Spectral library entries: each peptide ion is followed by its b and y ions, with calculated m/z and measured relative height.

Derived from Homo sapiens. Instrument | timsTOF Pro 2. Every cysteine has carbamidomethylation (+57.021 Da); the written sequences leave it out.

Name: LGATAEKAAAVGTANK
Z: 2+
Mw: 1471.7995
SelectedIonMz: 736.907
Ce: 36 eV
data:
  343.198: 100  # b4
  414.235: 86  # b5
  490.262: 88  # y5
  589.330: 64  # y6
  660.367: 65  # y7
  731.405: 97  # y8
  742.409: 81  # b8
  802.442: 55  # y9
  813.446: 18  # b9
  884.484: 36  # b10
  930.537: 59  # y10
  1130.616: 54  # y12

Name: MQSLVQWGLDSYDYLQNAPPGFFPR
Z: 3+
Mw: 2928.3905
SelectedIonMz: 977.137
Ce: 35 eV
data:
  272.172: 49  # y2
  409.221: 63  # y7(2+)
  419.240: 28  # y3
  444.740: 52  # y8(2+)
  565.791: 73  # y10(2+)
  623.330: 14  # y5
  687.349: 23  # b6
  720.383: 35  # y6
  817.436: 53  # y7
  873.429: 19  # b7
  888.473: 100  # y8
  1000.481: 62  # y17(2+)
  1002.516: 51  # y9
  1028.992: 52  # y18(2+)
  1043.534: 68  # b9
  1130.574: 11  # y10
  1523.683: 35  # b13
  1686.747: 41  # b14

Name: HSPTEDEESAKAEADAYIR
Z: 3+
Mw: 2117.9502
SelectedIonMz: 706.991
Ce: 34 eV
data:
  225.098: 52  # b2
  288.203: 14  # y2
  322.151: 17  # b3
  334.138: 16  # b6(2+)
  398.659: 26  # b7(2+)
  451.266: 11  # y3
  454.727: 16  # y8(2+)
  463.180: 23  # b8(2+)
  518.775: 25  # y9(2+)
  522.303: 28  # y4
  552.241: 12  # b5
  554.293: 16  # y10(2+)
  597.809: 19  # y11(2+)
  606.262: 11  # b11(2+)
  637.330: 13  # y5
  641.781: 36  # b12(2+)
  667.268: 22  # b6
  706.302: 27  # b13(2+)
  708.367: 39  # y6
  726.852: 11  # y13(2+)
  741.821: 17  # b14(2+)
  784.365: 13  # y14(2+)
  796.311: 3  # b7
  799.334: 15  # b15(2+)
  834.853: 14  # b16(2+)
  837.410: 22  # y7
  848.887: 11  # y15(2+)
  899.411: 13  # y16(2+)
  908.447: 28  # y8
  916.384: 17  # b17(2+)
  925.353: 6  # b8
  947.937: 100  # y17(2+)
  991.453: 26  # y18(2+)
  1012.385: 31  # b9
  1036.542: 14  # y9
  1083.422: 9  # b10
  1107.579: 6  # y10
  1194.611: 10  # y11
  1211.517: 9  # b11
  1282.555: 9  # b12
  1323.654: 9  # y12
  1452.697: 5  # y13

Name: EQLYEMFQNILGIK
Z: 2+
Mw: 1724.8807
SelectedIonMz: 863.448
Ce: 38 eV
data:
  371.193: 71  # b3
  657.429: 49  # y6
  663.298: 100  # b5
  785.488: 65  # y7
  932.556: 29  # y8
  941.407: 54  # b7
  1063.597: 48  # y9
  1192.639: 29  # y10
  1296.593: 62  # b10
  1355.703: 17  # y11
  1468.787: 60  # y12

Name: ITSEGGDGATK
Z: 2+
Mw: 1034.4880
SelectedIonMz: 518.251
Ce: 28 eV
data:
  215.139: 100  # b2
  376.219: 70  # y4
  488.235: 85  # b5
  491.246: 17  # y5
  605.289: 79  # y7
  734.332: 94  # y8
  821.364: 76  # y9
  922.411: 39  # y10

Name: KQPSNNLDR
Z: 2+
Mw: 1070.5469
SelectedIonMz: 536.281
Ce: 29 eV
data:
  257.161: 35  # b2
  290.146: 44  # y2
  403.230: 39  # y3
  517.273: 16  # y4
  631.316: 45  # y5
  669.331: 9  # b6
  718.348: 41  # y6
  815.401: 100  # y7
  897.442: 22  # b8
  943.459: 31  # y8

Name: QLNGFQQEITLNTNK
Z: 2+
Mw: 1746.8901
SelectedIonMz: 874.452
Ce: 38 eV
data:
  413.214: 68  # b4
  476.246: 18  # y4
  589.330: 35  # y5
  690.378: 42  # y6
  803.462: 72  # y7
  932.505: 18  # y8
  945.442: 18  # b8
  1058.526: 43  # b9
  1060.563: 100  # y9
  1159.574: 60  # b10
  1188.622: 58  # y10
  1506.755: 18  # y13

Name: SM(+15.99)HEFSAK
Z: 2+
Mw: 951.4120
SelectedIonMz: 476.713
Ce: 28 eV
data:
  218.150: 39  # y2
  372.134: 16  # b3
  452.250: 80  # y4
  501.176: 19  # b4
  581.293: 28  # y5
  648.245: 39  # b5
  718.352: 100  # y6
  735.277: 11  # b6
  806.314: 23  # b7
  865.387: 13  # y7

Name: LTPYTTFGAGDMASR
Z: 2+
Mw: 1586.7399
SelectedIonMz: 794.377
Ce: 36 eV
data:
  475.255: 54  # b4
  576.303: 78  # b5
  636.277: 26  # y6
  764.336: 74  # y8
  911.404: 100  # y9
  1012.452: 10  # y10
  1113.499: 36  # y11
  1276.563: 29  # y12
  1373.615: 36  # y13

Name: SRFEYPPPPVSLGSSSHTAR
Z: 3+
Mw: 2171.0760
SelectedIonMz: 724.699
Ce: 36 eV
data:
  390.687: 79  # b6(2+)
  391.209: 73  # b3
  439.214: 67  # b7(2+)
  520.251: 28  # b4
  536.267: 71  # b9(2+)
  599.812: 70  # y12(2+)
  629.317: 59  # b11(2+)
  658.327: 12  # y6
  683.315: 90  # b5
  696.865: 98  # y14(2+)
  745.392: 88  # y15(2+)
  780.367: 78  # b6
  802.380: 100  # y8
  877.420: 57  # b7
  915.464: 44  # y9
  999.489: 42  # b19(2+)
  1002.496: 84  # y10
  1101.565: 38  # y11
  1198.617: 57  # y12
  1295.670: 43  # y13
  1392.723: 29  # y14